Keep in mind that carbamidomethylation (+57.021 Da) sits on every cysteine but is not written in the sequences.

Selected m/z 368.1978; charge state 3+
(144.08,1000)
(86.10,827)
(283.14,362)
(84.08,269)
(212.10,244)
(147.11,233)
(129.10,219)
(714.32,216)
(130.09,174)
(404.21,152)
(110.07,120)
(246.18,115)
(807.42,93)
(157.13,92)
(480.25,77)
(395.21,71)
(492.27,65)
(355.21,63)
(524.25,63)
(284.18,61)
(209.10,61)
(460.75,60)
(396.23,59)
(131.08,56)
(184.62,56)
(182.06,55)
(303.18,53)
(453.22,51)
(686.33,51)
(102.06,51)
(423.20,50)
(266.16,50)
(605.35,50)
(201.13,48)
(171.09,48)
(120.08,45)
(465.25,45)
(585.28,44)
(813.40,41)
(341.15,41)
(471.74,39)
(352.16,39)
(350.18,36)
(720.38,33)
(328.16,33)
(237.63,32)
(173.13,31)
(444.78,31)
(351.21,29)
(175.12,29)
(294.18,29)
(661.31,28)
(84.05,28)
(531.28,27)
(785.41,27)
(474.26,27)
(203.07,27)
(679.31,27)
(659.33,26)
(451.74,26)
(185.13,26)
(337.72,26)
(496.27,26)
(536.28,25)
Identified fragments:
- 147.11: y1 +K
- 720.38: y7
- 807.42: y8 +S
- 404.21: y8++
- 460.75: y9++ +L
- 496.27: y10++ +A
- 714.32: b7
- 130.09: y1-NH3
- 395.21: y8-H2O++
- 451.74: y9-H2O++
- 84.05: a1
- 686.33: a7
- 86.10: immonium L/I
Peptide candidates:
- [-17.0265]-QALSTETGKGK (tentative, 55%)

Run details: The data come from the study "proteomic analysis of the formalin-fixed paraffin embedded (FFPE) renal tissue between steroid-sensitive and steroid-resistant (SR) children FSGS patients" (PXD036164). The sample comes from Homo sapiens. Experimental condition: material: kidney biopsy, formalin-fixed paraffin-embedded; clinical group: focal segmental glomerulosclerosis (children). Proteins were cut into peptides with trypsin. Instrument: Q Exactive HF (fragmentation by HCD).